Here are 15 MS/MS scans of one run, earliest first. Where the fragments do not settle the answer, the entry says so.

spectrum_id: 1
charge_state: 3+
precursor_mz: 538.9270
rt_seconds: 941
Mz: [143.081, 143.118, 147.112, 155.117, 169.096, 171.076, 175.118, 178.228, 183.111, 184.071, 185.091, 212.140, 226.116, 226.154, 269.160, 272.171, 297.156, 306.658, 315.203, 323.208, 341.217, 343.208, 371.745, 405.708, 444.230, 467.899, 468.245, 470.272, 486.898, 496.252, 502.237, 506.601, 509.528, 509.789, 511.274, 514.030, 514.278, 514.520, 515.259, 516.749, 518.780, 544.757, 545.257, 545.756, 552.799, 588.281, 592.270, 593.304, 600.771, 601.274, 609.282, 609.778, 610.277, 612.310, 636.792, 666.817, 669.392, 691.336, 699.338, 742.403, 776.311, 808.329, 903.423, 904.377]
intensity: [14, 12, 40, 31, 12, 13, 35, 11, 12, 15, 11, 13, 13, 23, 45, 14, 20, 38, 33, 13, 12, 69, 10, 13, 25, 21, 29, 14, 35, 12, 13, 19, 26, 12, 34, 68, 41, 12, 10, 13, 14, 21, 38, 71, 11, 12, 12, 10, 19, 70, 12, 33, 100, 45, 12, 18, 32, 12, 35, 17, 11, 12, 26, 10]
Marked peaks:
b_6: 612.31
b_6^2+: 306.66
b_7: 699.34
y_1: 175.12
b_10^2+: 516.75
y_8^2+: 502.24
b_5: 515.26
Peptide candidates: {"RATDAPSEFGKVT[+79.9663]R": "likely, 65%", "RATDAPS[+79.9663]EFGKVTR": "long shot, 15%"}
Same sequence; the site is what is uncertain.

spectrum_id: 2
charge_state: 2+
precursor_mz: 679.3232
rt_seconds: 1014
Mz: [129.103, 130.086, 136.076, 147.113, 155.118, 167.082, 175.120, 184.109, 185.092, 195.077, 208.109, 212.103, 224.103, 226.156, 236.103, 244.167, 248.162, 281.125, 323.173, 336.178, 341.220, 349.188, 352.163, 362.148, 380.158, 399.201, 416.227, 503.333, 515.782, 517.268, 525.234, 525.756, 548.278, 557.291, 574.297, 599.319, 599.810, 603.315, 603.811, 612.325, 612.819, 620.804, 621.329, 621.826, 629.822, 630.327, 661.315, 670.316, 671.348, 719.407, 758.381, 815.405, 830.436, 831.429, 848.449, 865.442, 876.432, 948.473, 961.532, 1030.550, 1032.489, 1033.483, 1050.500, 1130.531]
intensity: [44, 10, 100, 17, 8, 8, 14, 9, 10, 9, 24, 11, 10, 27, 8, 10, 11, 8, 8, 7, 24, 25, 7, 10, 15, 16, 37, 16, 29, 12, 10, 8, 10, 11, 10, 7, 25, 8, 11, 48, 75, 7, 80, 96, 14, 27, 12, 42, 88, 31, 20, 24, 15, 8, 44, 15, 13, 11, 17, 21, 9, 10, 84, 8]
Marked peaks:
y_1-18: 129.10
y_7: 848.45
prec-18^2+: 670.32
y_6: 719.41
y_9-98^2+: 515.78
prec-98^2+: 630.33
y_9-98: 1030.55
y_1: 147.11
y_8: 961.53
y_4: 503.33
y_7-18: 830.44
b_2-18: 212.10
y_2: 248.16
y_1-17: 130.09
y_7-17: 831.43
Peptide candidates: {"QTS[+79.9663]IETDRVTK": "very likely, 95%"}
Theoretical neutral mass: 1356.6286 Da
Error: +2.4 ppm

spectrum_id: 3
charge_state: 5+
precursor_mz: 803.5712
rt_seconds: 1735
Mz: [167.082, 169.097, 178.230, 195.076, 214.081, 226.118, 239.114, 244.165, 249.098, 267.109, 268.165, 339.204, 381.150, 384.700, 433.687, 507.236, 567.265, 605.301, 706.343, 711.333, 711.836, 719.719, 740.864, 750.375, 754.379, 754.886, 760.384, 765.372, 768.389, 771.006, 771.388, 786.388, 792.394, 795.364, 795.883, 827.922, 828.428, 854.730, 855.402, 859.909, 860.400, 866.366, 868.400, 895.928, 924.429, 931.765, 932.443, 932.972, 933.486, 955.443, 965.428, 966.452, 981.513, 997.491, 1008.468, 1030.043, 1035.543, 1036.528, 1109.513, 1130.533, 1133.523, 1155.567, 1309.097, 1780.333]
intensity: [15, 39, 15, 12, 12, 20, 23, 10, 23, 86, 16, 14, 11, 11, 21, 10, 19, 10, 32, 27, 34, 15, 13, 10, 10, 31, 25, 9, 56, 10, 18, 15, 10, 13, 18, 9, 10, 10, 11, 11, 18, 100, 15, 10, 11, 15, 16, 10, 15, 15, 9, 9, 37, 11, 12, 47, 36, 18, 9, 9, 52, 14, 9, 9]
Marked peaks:
y_8: 866.37
b_2: 267.11
y_8-98: 768.39
y_11: 1133.52
int(PA): 169.10
y_11-98: 1035.54
b_13^2+ M+1: 711.84
b_13^2+: 711.33
b_2-18: 249.10
a_2: 239.11
y_8^2+: 433.69
int(QP): 226.12
y_11^2+: 567.27
b_7-18: 771.39
b_25^3+: 860.40
int(PAV): 268.17
y_29^3+: 931.77
int(PLQ): 339.20
b_15^2+: 795.36
b_16^2+: 859.91
y_8-98^2+: 384.70
b_9: 997.49
b_5: 605.30
y_2: 244.17
y_9: 965.43
Peptide candidates: {"HEPLQPSAHHSAEPAEAGKAETSESSGSAPAVPEASAS[+79.9663]PK": "likely, 70%", "HEPLQPSAHHSAEPAEAGKAETSESSGSAPAVPEAS[+79.9663]ASPK": "long shot, 20%"}
Same sequence; the site is what is uncertain.

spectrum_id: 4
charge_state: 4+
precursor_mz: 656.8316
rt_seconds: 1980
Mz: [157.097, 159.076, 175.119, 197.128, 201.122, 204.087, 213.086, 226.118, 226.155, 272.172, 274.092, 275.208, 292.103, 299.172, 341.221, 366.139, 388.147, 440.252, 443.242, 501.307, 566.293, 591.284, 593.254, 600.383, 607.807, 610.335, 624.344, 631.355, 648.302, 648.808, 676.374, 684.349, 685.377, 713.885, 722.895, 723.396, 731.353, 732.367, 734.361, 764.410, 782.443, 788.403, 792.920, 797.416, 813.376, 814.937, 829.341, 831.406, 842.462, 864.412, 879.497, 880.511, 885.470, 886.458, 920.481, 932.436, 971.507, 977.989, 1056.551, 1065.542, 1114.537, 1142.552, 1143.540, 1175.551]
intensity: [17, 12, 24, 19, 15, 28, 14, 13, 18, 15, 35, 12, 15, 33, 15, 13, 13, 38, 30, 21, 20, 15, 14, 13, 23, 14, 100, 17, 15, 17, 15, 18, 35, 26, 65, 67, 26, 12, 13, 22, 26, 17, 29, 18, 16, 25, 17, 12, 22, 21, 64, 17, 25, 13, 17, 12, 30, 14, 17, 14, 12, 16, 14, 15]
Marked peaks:
y_13^2+ M+1: 723.40
y_13^2+: 722.90
y_8: 879.50
y_8^2+: 440.25
b_4: 299.17
y_13-18^2+: 713.89
y_7: 782.44
y_15-98^2+: 814.94
y_14-98^2+: 764.41
b_17-18^2+: 864.41
y_4: 501.31
int(PPNKE): 566.29
y_16^2+: 920.48
b_23^2+: 1175.55
y_17^2+: 977.99
int(TGND): 388.15
y_2: 275.21
Peptide candidates: {"AAVGVTGNDITT[+79.9663]PPNKEPPPSPEKK": "very likely, 85%"}
Theoretical neutral mass: 2623.2895 Da
Error: +3.0 ppm

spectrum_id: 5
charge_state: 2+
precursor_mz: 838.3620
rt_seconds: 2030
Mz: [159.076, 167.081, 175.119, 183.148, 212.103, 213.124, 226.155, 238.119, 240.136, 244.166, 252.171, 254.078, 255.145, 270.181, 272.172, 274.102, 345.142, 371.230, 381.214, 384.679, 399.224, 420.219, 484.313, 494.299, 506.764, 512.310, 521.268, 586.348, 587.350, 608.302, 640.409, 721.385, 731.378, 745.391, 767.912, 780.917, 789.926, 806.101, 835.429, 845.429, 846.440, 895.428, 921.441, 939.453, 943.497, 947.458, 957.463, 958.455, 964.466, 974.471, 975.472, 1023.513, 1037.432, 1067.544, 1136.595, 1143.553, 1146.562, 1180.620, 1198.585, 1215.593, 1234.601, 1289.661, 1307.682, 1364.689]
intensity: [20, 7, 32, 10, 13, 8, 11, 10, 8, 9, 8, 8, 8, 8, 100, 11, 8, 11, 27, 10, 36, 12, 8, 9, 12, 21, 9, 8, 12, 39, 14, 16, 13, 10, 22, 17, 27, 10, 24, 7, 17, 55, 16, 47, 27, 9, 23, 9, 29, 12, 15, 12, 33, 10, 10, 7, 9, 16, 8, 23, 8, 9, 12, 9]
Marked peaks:
y_6: 608.30
y_1: 175.12
y_9: 964.47
y_8: 835.43
b_2: 159.08
y_7: 721.39
b_3-18: 212.10
y_4: 420.22
int(SAD): 274.10
y_5: 521.27
y_11-98: 1146.56
y_9-17: 947.46
b_4: 345.14
Peptide candidates: {"ASADSS[+79.9663]LENLSTASSR": "likely, 70%", "ASADS[+79.9663]SLENLSTASSR": "long shot, 25%"}
Same sequence; the site is what is uncertain.

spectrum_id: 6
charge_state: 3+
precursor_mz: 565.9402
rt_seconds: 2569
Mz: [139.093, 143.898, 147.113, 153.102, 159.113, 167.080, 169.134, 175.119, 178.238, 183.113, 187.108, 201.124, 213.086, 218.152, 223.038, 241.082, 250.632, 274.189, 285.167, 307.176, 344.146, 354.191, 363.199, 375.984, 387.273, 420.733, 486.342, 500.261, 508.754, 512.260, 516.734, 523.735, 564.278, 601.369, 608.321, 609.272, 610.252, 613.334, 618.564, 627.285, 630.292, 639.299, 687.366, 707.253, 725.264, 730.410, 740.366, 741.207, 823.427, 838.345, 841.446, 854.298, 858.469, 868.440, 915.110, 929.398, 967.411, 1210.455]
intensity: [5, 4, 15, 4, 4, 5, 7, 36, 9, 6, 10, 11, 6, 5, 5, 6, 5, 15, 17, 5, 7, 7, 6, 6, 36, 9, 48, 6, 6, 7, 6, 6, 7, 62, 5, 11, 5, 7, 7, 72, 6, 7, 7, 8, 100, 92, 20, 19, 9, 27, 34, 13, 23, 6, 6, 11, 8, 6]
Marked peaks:
b_6: 725.26
y_6: 730.41
b_6-98: 627.29
y_5: 601.37
y_4: 486.34
y_1: 175.12
y_3: 387.27
y_7-17: 841.45
b_7: 838.35
y_7: 858.47
b_7-98: 740.37
b_2: 285.17
y_2: 274.19
y_7-18^2+: 420.73
b_6-18: 707.25
b_3-98: 354.19
int(EDV): 344.15
b_5-98: 512.26
b_8-98: 868.44
Peptide candidates: {"RQS[+79.9663]GTDLQEDVIVR": "very likely, 90%", "RQSGT[+79.9663]DLQEDVIVR": "long shot, 5%"}
Same sequence; the site is what is uncertain.
Theoretical neutral mass: 1694.7989 Da
Error: -0.1 ppm

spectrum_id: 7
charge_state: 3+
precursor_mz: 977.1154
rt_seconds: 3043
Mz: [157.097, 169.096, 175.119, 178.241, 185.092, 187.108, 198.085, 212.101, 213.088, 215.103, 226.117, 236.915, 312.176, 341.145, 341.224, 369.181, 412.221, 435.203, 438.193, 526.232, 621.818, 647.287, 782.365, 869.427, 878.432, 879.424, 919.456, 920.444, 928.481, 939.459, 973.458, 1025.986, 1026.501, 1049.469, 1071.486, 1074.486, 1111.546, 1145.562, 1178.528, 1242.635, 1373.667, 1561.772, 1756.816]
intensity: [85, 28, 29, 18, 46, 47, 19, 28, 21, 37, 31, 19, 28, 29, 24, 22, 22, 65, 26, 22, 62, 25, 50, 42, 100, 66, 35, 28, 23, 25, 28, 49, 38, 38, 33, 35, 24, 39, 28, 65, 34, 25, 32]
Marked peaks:
y_17^2+: 878.43
a_2: 157.10
b_9: 879.42
y_4: 435.20
b_8: 782.37
b_2: 185.09
y_17-18^2+: 869.43
y_10: 1049.47
y_20^2+: 1074.49
y_13: 1373.67
int(PDQ): 341.15
y_15: 1561.77
Peptide candidates: {"SPPDQSAVPNT[+79.9663]PPSTPVKLEEAGDGC[+57.0215]AK": "toss-up, 55%", "SPPDQSAVPNTPPST[+79.9663]PVKLEEAGDGC[+57.0215]AK": "long shot, 25%", "SPPDQSAVPNTPPS[+79.9663]TPVKLEEAGDGC[+57.0215]AK": "long shot, 10%"}
Same sequence; the site is what is uncertain.

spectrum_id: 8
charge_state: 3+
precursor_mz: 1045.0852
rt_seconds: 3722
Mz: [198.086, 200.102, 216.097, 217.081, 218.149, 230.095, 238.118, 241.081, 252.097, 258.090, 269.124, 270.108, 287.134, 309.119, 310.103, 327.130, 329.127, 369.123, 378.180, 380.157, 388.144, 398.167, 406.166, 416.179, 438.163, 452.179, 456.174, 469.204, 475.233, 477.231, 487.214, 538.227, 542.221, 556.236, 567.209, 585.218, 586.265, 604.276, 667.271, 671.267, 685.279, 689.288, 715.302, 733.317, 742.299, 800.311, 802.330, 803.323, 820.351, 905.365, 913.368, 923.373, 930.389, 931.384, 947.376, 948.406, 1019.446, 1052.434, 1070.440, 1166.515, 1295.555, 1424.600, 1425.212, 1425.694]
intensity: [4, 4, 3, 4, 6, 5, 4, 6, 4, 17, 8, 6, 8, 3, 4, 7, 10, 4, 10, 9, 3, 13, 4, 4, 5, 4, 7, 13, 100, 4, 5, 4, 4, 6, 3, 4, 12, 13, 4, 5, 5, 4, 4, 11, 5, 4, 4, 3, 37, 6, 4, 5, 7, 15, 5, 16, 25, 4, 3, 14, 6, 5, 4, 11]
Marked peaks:
y_4: 475.23
y_7: 820.35
y_9: 1019.45
int(PC[+57.0215]): 258.09
y_8: 948.41
y_8-17: 931.38
y_10: 1166.52
b_5-18: 469.20
y_5: 604.28
b_4-18: 398.17
y_5-18: 586.27
y_6: 733.32
y_3: 378.18
int(PC[+57.0215]A): 329.13
int(GTQ-18): 269.12
int(GTQ): 287.13
b_9-18: 905.37
y_2: 218.15
y_11: 1295.56
b_6-18: 556.24
b_3-18: 270.11
b_9: 923.37
b_7-18: 685.28
int(PC[+57.0215]-28): 230.10
b_8-18: 742.30
y_12: 1424.60
b_5: 487.21
int(QA): 200.10
int(SQ-18): 198.09
b_10-18: 1052.43
b_4: 416.18
y_4^2+: 238.12
int(SE): 217.08
y_6-18: 715.30
b_10: 1070.44
int(SQ): 216.10
y_7-17: 803.32
Peptide candidates: {"EGTQASEGYFSQS[+79.9663]QEEEFAQSEEPC[+57.0215]AK": "likely, 65%", "EGTQASEGYFS[+79.9663]QSQEEEFAQSEEPC[+57.0215]AK": "long shot, 30%"}
Same sequence; the site is what is uncertain.

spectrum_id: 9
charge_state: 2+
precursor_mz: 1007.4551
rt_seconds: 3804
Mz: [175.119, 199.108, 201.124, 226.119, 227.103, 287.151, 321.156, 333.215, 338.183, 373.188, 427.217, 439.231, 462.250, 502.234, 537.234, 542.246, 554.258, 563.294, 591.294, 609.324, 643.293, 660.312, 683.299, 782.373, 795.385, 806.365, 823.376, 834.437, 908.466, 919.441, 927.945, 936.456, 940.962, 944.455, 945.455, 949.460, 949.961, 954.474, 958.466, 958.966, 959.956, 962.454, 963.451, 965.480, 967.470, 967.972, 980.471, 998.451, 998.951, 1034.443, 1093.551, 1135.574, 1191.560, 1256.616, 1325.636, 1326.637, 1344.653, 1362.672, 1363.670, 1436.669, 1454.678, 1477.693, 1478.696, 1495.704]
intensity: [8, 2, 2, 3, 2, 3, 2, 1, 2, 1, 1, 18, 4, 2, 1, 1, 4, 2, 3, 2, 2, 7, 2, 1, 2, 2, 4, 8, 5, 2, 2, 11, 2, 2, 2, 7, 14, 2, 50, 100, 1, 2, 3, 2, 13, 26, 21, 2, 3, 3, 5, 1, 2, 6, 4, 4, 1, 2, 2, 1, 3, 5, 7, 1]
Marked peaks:
prec-98^2+ M+1: 958.97
prec-98^2+: 958.47
y_8: 980.47
y_3: 439.23
b_8-98: 936.46
y_1: 175.12
b_6-98: 660.31
b_13-98 M+1: 1478.70
y_10: 1256.62
b_13-98: 1477.69
y_9: 1093.55
b_4: 462.25
b_7-98: 823.38
y_11-98 M+1: 1326.64
y_11-98: 1325.64
y_4: 554.26
b_5: 591.29
y_12-98: 1454.68
prec-17^2+: 998.95
b_8: 1034.44
y_8-17: 963.45
b_12-98 M+1: 1363.67
y_5: 683.30
y_8-18: 962.45
int(TV): 201.12
a_5: 563.29
int(PT): 199.11
prec-18^2+: 998.45
b_12-98: 1362.67
y_2-17: 321.16
y_2: 338.18
int(PTVEDT): 643.29
y_4-17: 537.23
y_6: 782.37
int(PTVED): 542.25
int(PTVE): 427.22
Peptide candidates: {"GTFRES[+79.9663]YIPTVEDTYR": "near certain, 99%"}
Theoretical neutral mass: 2012.8881 Da
Error: +3.8 ppm

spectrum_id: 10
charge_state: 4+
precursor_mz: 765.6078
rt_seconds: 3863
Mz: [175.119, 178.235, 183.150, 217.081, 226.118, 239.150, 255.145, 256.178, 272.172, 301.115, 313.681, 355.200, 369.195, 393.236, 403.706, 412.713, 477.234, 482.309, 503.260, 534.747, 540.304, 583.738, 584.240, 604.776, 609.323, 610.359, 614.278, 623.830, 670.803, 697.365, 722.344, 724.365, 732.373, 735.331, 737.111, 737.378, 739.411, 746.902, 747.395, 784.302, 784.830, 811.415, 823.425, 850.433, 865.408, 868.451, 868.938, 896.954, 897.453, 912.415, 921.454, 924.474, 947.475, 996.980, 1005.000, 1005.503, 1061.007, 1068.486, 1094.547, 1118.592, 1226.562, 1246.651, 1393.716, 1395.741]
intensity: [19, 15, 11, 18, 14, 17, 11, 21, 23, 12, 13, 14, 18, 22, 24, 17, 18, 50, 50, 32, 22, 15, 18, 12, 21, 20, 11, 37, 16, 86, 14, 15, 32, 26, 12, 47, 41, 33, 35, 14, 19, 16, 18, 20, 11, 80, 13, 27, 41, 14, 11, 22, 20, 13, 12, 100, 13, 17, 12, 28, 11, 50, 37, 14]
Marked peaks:
y_8: 1005.50
y_12^2+: 697.37
y_7: 868.45
y_8^2+: 503.26
y_11: 1246.65
y_4: 482.31
b_6-98: 737.38
y_16^2+ M+1: 897.45
y_6: 739.41
y_11^2+: 623.83
y_12: 1393.72
y_13^2+: 746.90
b_9-98^2+: 534.75
y_9: 1118.59
y_16^2+: 896.95
b_13-98^2+: 735.33
y_2: 272.17
b_3: 393.24
b_4: 540.30
b_5-98: 609.32
b_2: 256.18
y_5: 610.36
y_7-18: 850.43
y_17^2+: 947.48
y_1: 175.12
b_9^2+ M+1: 584.24
int(SE): 217.08
b_6-98^2+: 369.20
b_8-98^2+: 477.23
b_2-17: 239.15
b_7-98^2+: 412.71
b_9-98: 1068.49
y_14^2+: 811.42
b_12-98^2+: 670.80
b_9^2+: 583.74
int(QP): 226.12
b_13^2+: 784.30
y_19-17^2+: 1061.01
y_18^2+: 1005.00
int(GNE): 301.12
y_2-17: 255.15
b_11-98: 1226.56
Peptide candidates: {"VRHFS[+79.9663]QSEDTGNEVFGALHEEQPLPR": "very likely, 90%", "VRHFSQS[+79.9663]EDTGNEVFGALHEEQPLPR": "long shot, 5%"}
Same sequence; the site is what is uncertain.
Theoretical neutral mass: 3058.3934 Da
Error: +2.8 ppm

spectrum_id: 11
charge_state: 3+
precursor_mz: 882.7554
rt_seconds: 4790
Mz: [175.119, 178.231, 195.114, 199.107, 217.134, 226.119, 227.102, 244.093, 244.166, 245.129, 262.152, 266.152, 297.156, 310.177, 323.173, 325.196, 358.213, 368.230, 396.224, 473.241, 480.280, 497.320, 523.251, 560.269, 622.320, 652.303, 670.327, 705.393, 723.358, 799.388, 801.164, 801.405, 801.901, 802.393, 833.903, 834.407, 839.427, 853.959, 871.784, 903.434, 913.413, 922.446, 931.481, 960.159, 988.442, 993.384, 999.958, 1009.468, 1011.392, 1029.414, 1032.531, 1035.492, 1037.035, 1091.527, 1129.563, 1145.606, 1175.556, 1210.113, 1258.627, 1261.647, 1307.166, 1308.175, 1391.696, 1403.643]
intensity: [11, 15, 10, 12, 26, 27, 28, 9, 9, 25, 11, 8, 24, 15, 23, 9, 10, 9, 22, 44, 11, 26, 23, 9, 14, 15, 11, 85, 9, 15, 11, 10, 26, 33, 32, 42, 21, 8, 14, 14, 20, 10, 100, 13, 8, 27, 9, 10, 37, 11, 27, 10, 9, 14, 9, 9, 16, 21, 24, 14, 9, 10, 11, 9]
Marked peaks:
y_9: 931.48
y_7: 705.39
int(PFLD): 473.24
b_11-18: 1011.39
y_10: 1032.53
int(PGA): 226.12
int(PGAA): 297.16
int(PEPGAA): 523.25
int(PGAAV): 396.22
b_13-98: 1175.56
y_2: 310.18
y_12-17^2+: 622.32
b_11: 1029.41
y_4: 480.28
b_8-98: 670.33
b_19-98^2+: 922.45
int(PFL): 358.21
y_11: 1145.61
b_3-18: 325.20
b_15-98: 1403.64
Peptide candidates: {"RVSGGSGS[+79.9663]SSSPFLDLTPEPGAAVYK": "long shot, 20%", "RVSGGS[+79.9663]GSSSSPFLDLTPEPGAAVYK": "long shot, 15%", "RVS[+79.9663]GGSGSSSSPFLDLTPEPGAAVYK": "long shot, 15%", "RVSGGSGSSSS[+79.9663]PFLDLTPEPGAAVYK": "long shot, 15%"}
Same sequence; the site is what is uncertain.

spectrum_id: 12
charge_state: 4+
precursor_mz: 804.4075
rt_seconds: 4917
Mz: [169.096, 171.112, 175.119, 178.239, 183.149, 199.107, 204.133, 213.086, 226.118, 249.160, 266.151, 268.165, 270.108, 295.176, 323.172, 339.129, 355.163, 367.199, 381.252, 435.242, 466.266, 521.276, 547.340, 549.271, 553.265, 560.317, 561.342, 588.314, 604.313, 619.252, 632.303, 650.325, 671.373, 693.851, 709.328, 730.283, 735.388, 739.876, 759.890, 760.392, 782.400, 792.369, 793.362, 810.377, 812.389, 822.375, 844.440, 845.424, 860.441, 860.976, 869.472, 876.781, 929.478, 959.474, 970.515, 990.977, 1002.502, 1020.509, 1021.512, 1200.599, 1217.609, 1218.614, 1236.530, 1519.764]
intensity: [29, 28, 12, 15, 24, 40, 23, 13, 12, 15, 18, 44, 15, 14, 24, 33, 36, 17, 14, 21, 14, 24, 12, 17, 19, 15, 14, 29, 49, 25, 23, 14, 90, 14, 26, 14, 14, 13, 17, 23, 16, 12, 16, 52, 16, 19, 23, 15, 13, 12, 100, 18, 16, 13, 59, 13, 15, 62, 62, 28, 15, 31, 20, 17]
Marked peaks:
y_8: 869.47
y_6: 671.37
b_10 M+1: 1021.51
b_10: 1020.51
y_9: 970.52
b_8: 810.38
int(PAV): 268.17
b_7^2+: 355.16
b_12: 1218.61
b_12-18: 1200.60
b_7: 709.33
y_2: 204.13
y_15-98^2+ M+1: 760.39
y_8^2+: 435.24
int(PTPEQ): 553.27
y_15-98^2+: 759.89
int(PTPA): 367.20
b_8-17: 793.36
int(PGD): 270.11
b_10-18: 1002.50
int(PAVL): 381.25
int(PTPAV): 466.27
b_14^2+: 693.85
b_8-18: 792.37
Peptide candidates: {"GDLSQHATPLPTPAVLPGDS[+79.9663]PITPTPEQIGK": "very likely, 90%"}
Theoretical neutral mass: 3213.5959 Da
Error: +1.6 ppm

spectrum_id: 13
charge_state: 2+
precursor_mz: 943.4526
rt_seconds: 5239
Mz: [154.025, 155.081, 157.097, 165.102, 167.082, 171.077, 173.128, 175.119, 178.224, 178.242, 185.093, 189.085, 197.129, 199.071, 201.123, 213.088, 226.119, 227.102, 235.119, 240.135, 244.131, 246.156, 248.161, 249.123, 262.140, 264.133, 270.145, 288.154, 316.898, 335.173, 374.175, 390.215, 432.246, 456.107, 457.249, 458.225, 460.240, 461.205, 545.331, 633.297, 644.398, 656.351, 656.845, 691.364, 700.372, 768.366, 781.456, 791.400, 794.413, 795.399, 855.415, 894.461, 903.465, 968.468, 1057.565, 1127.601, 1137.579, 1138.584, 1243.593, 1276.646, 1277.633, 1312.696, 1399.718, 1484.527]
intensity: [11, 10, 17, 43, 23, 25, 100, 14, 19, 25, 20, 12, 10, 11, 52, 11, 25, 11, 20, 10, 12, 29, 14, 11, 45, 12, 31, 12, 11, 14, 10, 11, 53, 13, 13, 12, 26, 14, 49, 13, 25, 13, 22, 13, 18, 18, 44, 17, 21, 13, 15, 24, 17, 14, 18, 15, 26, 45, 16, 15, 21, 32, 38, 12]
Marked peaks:
a_2: 173.13
y_4: 432.25
b_2: 201.12
y_5: 545.33
y_2: 262.14
y_7: 781.46
y_13-98: 1399.72
y_12-98: 1312.70
b_3-18: 270.15
y_6: 644.40
int(ST-18): 171.08
prec-98^2+: 894.46
y_12-98^2+: 656.85
b_12-98: 1243.59
b_3: 288.15
y_2-18: 244.13
b_5-18: 458.23
int(ST): 189.09
Peptide candidates: {"SLSTSGES[+79.9663]LYHVLGLDK": "near certain, 98%"}
Theoretical neutral mass: 1884.8870 Da
Error: +1.9 ppm

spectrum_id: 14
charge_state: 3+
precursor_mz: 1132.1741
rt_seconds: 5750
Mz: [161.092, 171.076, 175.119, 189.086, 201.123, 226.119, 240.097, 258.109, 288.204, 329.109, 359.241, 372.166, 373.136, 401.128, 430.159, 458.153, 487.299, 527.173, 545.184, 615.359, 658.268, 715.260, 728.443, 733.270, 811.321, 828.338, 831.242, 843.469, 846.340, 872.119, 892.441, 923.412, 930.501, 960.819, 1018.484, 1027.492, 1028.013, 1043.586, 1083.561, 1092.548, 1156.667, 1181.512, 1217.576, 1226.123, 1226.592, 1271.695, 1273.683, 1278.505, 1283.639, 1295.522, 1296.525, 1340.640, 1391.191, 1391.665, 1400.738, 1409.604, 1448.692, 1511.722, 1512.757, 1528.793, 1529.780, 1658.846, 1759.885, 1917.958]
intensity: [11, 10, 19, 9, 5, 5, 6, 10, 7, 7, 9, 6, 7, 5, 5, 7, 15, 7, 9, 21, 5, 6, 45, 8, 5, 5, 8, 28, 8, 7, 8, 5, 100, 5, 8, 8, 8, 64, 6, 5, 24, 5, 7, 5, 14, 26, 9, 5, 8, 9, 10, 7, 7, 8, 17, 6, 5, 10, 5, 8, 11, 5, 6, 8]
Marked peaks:
y_8: 930.50
y_9: 1043.59
y_6: 728.44
y_7: 843.47
y_11: 1271.70
y_10: 1156.67
y_5: 615.36
y_1: 175.12
y_12: 1400.74
y_4: 487.30
a_2: 161.09
b_2-18: 171.08
b_3-18: 258.11
y_3: 359.24
b_2: 189.09
y_13: 1528.79
b_9-98: 846.34
b_8: 831.24
b_8-98: 733.27
y_2: 288.20
int(QED): 373.14
y_21-17^2+: 1217.58
int(SFH): 372.17
int(LS): 201.12
Peptide candidates: {"TSSGS[+79.9663]DTDIYSFHSATEQEDLLSDIQQAIR": "long shot, 30%", "TSS[+79.9663]GSDTDIYSFHSATEQEDLLSDIQQAIR": "long shot, 20%", "TSSGSDT[+79.9663]DIYSFHSATEQEDLLSDIQQAIR": "long shot, 20%", "TS[+79.9663]SGSDTDIYSFHSATEQEDLLSDIQQAIR": "long shot, 5%"}
Same sequence; the site is what is uncertain.

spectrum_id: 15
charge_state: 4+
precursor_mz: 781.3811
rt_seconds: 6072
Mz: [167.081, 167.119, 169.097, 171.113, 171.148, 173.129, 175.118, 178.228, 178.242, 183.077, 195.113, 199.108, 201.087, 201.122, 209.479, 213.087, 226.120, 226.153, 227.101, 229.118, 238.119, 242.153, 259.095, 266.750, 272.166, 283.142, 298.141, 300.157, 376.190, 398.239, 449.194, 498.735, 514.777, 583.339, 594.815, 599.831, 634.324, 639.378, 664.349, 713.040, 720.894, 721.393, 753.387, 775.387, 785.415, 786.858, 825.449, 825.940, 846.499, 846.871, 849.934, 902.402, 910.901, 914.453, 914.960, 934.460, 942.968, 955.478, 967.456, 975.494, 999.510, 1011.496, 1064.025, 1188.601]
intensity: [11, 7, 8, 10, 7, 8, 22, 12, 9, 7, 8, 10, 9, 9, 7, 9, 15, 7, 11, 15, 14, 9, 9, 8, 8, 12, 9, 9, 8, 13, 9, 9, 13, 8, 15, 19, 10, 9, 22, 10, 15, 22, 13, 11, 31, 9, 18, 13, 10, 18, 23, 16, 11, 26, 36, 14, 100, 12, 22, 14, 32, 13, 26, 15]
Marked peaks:
y_17^2+: 942.97
y_16^2+ M+1: 914.96
y_18^2+: 999.51
y_14^2+: 785.42
y_16^2+: 914.45
y_19^2+: 1064.03
y_15^2+: 849.93
y_12^2+: 664.35
y_1: 175.12
y_13^2+ M+1: 721.39
y_11^2+: 599.83
y_13^2+: 720.89
y_17-17^2+: 934.46
y_9^2+: 514.78
int(ELG): 300.16
int(PEA): 298.14
Peptide candidates: {"TS[+79.9663]PTPSVFVELGEEELEAVTARPEAVER": "toss-up, 50%", "TSPT[+79.9663]PSVFVELGEEELEAVTARPEAVER": "long shot, 25%", "TSPTPS[+79.9663]VFVELGEEELEAVTARPEAVER": "long shot, 10%", "T[+79.9663]SPTPSVFVELGEEELEAVTARPEAVER": "long shot, 5%"}
Same sequence; the site is what is uncertain.

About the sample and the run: The material is from Mus musculus. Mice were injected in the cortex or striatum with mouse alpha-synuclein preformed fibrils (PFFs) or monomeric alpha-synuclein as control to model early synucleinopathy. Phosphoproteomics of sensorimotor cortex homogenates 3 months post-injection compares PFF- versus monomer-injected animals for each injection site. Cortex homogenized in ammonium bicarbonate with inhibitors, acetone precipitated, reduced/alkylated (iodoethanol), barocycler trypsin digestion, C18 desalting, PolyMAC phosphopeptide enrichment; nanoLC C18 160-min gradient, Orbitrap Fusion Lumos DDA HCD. The protein sample was treated with trypsin for digestion. Which instrument and fragmentation? Orbitrap Fusion Lumos and HCD.